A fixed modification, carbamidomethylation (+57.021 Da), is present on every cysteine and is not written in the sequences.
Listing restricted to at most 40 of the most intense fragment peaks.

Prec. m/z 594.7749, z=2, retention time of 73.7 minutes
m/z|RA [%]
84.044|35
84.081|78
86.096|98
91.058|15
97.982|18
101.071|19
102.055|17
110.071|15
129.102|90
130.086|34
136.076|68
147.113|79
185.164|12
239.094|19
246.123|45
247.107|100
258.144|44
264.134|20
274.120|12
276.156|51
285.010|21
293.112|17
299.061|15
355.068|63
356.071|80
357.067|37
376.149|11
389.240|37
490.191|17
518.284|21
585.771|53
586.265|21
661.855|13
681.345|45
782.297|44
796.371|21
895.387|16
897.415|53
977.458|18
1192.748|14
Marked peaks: 147.113 y(1)+ | 276.156 y(2)+ | 389.240 y(3)+ | 518.284 y(4)+ | 681.345 y(5)+ | 796.371 y(6)+ | 897.415 y(7)+ | 129.102 y(1)-H2O+ | 130.086 y(1)-NH3+ | 258.144 y(2)-H2O+ | 274.120 b(2)-H2O+ | 376.149 b(3)-NH3+ | 490.191 b(4)-H2O+ | 782.297 b(6)-H2O+ | 895.387 b(7)-H2O+ | 101.071 a(1)+ | 264.134 a(2)+ | 585.771 prec-H2O++ | 586.265 prec-NH3++ | 293.112 internal-YE | 84.044 immonium E-H2O | 84.081 immonium K-NH3 | 86.096 immonium L/I | 102.055 immonium E | 136.076 immonium Y
Best hit: QYTDYEIEK
Posterior probability: 0.99
Molecular formula: C53H77N11O20
Calculated mass: 1187.5346 Da
Intensity explained: 67%
Cleavages seen: 7 of 8
Organism: Caenorhabditis elegans
Precursor neutral mass: 1187.535 Da
Residues the ladder does not order: Q1-Y2

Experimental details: Species: Caenorhabditis elegans. Recorded for this sample: material: whole animals, neuronal proteins labelled by TurboID; genotype: pkc-1(nj3) loss of function; pan-neuronal TurboID; time: young adult; extract: streptavidin-enriched proteins, total peptides. The peptides result from digestion with trypsin. Mass spectrometer: Q Exactive HF. Fragmentation method: HCD.